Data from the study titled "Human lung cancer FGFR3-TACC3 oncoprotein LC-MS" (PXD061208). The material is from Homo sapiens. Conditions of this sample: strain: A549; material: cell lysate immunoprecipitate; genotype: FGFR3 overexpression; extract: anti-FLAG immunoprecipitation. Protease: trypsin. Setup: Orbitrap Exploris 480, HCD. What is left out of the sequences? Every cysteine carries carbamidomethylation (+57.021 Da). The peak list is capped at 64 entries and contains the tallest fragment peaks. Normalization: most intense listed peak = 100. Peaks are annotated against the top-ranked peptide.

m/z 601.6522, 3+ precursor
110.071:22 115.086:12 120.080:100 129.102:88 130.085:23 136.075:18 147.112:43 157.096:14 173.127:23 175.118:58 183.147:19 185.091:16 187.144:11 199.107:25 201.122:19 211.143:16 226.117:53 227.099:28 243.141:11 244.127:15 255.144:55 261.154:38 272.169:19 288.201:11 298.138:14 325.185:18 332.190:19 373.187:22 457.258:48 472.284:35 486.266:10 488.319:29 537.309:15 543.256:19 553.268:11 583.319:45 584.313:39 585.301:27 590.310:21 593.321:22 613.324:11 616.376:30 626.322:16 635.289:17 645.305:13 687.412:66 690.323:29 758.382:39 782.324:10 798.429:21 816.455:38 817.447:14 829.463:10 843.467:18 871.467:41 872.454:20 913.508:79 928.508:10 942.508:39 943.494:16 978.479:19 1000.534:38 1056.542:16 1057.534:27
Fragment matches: 120.080: F immonium, 913.508: y8, 687.412: y6, 175.118: y1, 457.258: y8++, 816.455: y7, 1000.534: y9, 616.376: y5, 488.319: y4, 690.323: b6, 373.187: PQF internal, 543.256: b5, 298.138: PEA internal, 288.201: y2, 486.266: PQFL internal
Candidate: LGM(ox)PQFLSPEAQSLLR
Probability: 0.99
PTMs: oxidation on M3; Monoisotopic mass: 1801.9397 Da; Error: -2.7 ppm; Protein's organism: Homo sapiens; Measured neutral mass: 1801.935 Da; Order not shown by the fragments: L1-Q5, S13-L14